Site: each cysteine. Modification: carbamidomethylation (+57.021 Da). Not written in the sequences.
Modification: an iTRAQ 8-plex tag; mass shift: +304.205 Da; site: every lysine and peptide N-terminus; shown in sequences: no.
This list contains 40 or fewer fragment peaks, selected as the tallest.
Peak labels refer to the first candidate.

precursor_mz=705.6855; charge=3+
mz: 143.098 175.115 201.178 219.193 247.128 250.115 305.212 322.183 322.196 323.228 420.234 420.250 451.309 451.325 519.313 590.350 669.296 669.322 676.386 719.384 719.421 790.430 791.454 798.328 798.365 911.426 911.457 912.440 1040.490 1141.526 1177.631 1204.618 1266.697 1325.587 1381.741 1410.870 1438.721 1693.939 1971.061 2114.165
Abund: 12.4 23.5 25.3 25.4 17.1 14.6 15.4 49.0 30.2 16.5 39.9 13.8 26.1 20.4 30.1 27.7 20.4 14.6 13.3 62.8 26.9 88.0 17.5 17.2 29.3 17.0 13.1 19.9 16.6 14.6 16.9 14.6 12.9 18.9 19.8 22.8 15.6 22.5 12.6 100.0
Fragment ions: 790.43 = b5+, 719.38 = b4+, 322.18 = y2+, 420.23 = b1+, 519.31 = b2+, 590.35 = b3+, 669.30 = y5+, 1325.59 = y11+, 911.43 = y7+, 1040.49 = y8+, 305.21 = intact tag, 1141.53 = y9+, 1204.62 = b9+
What it could be:
1. DVAEAPSTEIEMTDFR, 0.99
Modifications: only the fixed ones
Elemental formula: C83[13C]7H143N22[15N]O33S
Precursor mass error: +9.5 ppm
Explained intensity: 41%
Bond coverage: 10 of 15
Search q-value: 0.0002
Neutral mass: 2114.035 Da

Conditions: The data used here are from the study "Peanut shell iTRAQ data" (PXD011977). The sample was sourced from Arachis hypogaea. Sample conditions: run type: fraction series; material: shell; extract: high-pH reversed-phase peptide fraction; itraq channels: mixed treatment conditions. Protease for the digest: trypsin. Tandem mass spectra were obtained on TripleTOF 5600.